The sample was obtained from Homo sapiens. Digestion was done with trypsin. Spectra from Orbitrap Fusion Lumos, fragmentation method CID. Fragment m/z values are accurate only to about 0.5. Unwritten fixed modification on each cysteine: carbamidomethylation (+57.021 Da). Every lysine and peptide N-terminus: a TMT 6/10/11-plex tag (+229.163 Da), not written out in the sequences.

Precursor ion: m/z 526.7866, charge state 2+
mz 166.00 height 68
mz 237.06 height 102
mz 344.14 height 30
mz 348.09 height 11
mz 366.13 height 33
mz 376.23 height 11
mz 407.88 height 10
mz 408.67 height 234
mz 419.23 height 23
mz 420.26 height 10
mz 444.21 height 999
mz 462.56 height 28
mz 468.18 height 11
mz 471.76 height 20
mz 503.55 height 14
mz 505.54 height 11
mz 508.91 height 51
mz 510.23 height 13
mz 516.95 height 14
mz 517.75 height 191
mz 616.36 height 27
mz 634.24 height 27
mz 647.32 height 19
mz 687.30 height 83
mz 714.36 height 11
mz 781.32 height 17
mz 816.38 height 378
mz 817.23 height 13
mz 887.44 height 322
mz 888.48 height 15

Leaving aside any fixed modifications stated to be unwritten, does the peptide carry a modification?
No, there is none to report.

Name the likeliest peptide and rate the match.
ICLAEAF
Probability: 0.99

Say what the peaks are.
y1 at 166.00 | y2 at 237.06 | y3 at 366.13 | y4-H2O at 419.23 | parent-H2O^2 at 517.75 | b3 at 616.36 | b4 at 687.30 | b5 at 816.38 | b5 M+1 at 817.23 | b6 at 887.44 | b6 M+1 at 888.48